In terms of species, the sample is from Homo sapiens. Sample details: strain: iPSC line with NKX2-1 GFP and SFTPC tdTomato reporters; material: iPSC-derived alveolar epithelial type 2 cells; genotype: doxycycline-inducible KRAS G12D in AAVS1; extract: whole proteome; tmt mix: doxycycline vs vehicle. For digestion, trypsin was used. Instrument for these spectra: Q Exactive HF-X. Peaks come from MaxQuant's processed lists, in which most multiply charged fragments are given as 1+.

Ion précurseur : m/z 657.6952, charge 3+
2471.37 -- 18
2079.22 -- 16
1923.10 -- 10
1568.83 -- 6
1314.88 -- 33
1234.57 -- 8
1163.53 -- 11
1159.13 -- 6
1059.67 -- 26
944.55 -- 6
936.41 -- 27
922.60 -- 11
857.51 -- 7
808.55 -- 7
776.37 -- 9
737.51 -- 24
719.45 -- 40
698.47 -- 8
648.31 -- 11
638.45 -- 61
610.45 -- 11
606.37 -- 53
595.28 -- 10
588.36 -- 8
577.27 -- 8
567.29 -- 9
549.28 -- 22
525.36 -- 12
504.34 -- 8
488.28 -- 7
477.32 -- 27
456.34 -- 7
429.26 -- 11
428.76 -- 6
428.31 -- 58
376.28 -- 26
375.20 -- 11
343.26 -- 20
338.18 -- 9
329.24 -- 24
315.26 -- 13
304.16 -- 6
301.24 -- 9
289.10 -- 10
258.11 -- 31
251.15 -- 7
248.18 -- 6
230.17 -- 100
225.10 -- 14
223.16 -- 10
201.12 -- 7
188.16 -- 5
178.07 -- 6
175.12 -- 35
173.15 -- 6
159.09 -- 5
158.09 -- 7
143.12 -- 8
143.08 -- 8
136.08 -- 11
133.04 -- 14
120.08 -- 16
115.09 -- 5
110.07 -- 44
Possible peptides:
1) (tmt)-VVPLVAGGIC(cam)QC(cam)LAER 99%
Protein's organism: Homo sapiens | Order taken from the database: none
Identified fragments:
2471.37 -- 18 (n/a)
2079.22 -- 16 (n/a)
1923.10 -- 10 (n/a)
1568.83 -- 6 (n/a)
1314.88 -- 33 (n/a)
1234.57 -- 8 (y11)
1163.53 -- 11 (y10)
1159.13 -- 6 (n/a)
1059.67 -- 26 (n/a)
944.55 -- 6 (n/a)
936.41 -- 27 (y7)
922.60 -- 11 (b8)
857.51 -- 7 (n/a)
808.55 -- 7 (b6)
776.37 -- 9 (y6)
737.51 -- 24 (b5)
719.45 -- 40 (n/a)
698.47 -- 8 (n/a)
648.31 -- 11 (y5)
638.45 -- 61 (b4)
610.45 -- 11 (a4)
606.37 -- 53 (n/a)
595.28 -- 10 (n/a)
588.36 -- 8 (n/a)
577.27 -- 8 (n/a)
567.29 -- 9 (n/a)
549.28 -- 22 (n/a)
525.36 -- 12 (b3)
504.34 -- 8 (n/a)
488.28 -- 7 (y4)
477.32 -- 27 (n/a)
456.34 -- 7 (n/a)
429.26 -- 11 (n/a)
428.76 -- 6 (n/a)
428.31 -- 58 (b2)
376.28 -- 26 (n/a)
375.20 -- 11 (y3)
343.26 -- 20 (n/a)
338.18 -- 9 (n/a)
329.24 -- 24 (b1)
315.26 -- 13 (n/a)
304.16 -- 6 (y2)
301.24 -- 9 (a1)
289.10 -- 10 (n/a)
258.11 -- 31 (n/a)
251.15 -- 7 (n/a)
248.18 -- 6 (n/a)
230.17 -- 100 (whole tag)
225.10 -- 14 (n/a)
223.16 -- 10 (n/a)
201.12 -- 7 (n/a)
188.16 -- 5 (n/a)
178.07 -- 6 (n/a)
175.12 -- 35 (y1)
173.15 -- 6 (n/a)
159.09 -- 5 (n/a)
158.09 -- 7 (y1-NH3)
143.12 -- 8 (n/a)
143.08 -- 8 (n/a)
136.08 -- 11 (n/a)
133.04 -- 14 (immonium C(cam))
120.08 -- 16 (n/a)
115.09 -- 5 (n/a)
110.07 -- 44 (n/a)